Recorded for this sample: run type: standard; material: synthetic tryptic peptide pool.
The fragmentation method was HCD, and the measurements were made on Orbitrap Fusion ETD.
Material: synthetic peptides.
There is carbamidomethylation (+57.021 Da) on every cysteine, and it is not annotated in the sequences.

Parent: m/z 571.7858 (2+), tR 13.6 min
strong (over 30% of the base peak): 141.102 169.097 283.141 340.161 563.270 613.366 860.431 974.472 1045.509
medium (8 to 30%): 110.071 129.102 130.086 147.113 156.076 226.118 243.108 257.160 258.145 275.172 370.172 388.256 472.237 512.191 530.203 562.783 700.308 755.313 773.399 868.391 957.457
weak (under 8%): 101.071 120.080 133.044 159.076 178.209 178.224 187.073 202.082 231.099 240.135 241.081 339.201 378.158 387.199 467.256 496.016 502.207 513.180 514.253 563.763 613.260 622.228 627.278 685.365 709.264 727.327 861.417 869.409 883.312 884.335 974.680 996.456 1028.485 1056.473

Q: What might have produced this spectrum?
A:
1) PANSCPQIQK [secure, 99%]

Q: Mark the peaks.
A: 147.113 -> y1, 275.172 -> y2, 388.256 -> y3, 613.366 -> y5, 773.399 -> y6, 387.199 -> y6++, 860.431 -> y7, 974.472 -> y8, 1045.509 -> y9, 169.097 -> b2, 283.141 -> b3, 370.172 -> b4, 530.203 -> b5, 755.313 -> b7, 868.391 -> b8, 996.456 -> b9, 129.102 -> y1-H2O, 130.086 -> y1-NH3, 257.160 -> y2-H2O, 258.145 -> y2-NH3, 1028.485 -> y9-NH3, 514.253 -> y9-H2O++, 512.191 -> b5-H2O, 513.180 -> b5-NH3, 141.102 -> a2, 502.207 -> a5, 727.327 -> a7, 562.783 -> precursor-H2O++, 563.270 -> precursor-NH3++, 202.082 -> int. NS, 226.118 -> int. PQ, 339.201 -> int. PQI, 467.256 -> int. PQIQ, 101.071 -> immonium Q, 133.044 -> immonium C(cam), 563.763 -> precursor-NH3++ isotope, 869.409 -> b8 isotope

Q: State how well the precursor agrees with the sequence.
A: Calculation gives m/z 571.7848, hence an error of +1.8 ppm.

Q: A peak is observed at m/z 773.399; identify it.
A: The ion y6 accounts for m/z 773.399: the last 6 residues (CPQIQK), charge 1+.

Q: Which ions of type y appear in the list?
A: y1, y2, y3, y5, y6, y7, y8 and y9.